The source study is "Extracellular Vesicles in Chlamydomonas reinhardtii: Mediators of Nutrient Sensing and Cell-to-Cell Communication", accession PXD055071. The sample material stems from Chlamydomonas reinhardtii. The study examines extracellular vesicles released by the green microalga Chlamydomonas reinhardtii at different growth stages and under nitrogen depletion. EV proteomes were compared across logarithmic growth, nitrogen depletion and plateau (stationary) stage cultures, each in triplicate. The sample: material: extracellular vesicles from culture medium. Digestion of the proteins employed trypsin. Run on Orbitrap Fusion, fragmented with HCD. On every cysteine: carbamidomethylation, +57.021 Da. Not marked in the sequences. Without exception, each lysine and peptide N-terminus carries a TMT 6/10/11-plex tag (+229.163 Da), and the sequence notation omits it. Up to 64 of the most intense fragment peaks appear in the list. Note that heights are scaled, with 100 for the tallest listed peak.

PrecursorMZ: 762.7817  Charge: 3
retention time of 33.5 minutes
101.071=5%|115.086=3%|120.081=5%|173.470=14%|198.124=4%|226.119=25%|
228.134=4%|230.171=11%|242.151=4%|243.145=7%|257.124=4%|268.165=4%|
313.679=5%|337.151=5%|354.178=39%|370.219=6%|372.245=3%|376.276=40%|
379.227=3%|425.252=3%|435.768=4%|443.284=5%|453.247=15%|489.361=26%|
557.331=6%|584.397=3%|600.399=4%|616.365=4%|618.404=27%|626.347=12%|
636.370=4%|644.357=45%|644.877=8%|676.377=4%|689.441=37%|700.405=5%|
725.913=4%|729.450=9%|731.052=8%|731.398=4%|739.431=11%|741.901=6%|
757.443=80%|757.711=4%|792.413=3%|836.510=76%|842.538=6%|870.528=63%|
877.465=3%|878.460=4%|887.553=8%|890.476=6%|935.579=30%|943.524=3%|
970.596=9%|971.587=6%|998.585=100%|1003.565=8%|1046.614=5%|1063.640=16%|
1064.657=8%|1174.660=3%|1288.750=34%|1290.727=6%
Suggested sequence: AAAGGSLIQPQQVFAEIK
Posterior probability: 99%
Modified residues: only the fixed ones
Calculated monoisotopic mass: 2285.3149 Da
Share of listed intensity explained: 83%
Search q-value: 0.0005
Measured neutral mass: 2285.323 Da
What each peak is:
imm. Q	101.071
imm. F	120.081
int. QP-CO	198.124
int. QP	226.119
int. QV	228.134
intact tag	230.171
int. IQ	242.151
int. QQ	257.124
int. QPQ	354.178
b2	372.245
y1	376.276
b3	443.284
int. PQQV	453.247
y2	489.361
b5	557.331
y3-H2O	600.399
a6	616.365
y3	618.404
b6-H2O	626.347
y9-NH3 2+	636.370
b6	644.357
y9 2+	644.877
y4	689.441
a7	729.450
b7-H2O	739.431
b7	757.443
y5	836.510
b8	870.528
y6	935.579
a9	970.596
b9	998.585
y7-NH3	1046.614
y7	1063.640
y8-NH3	1174.660
y9	1288.750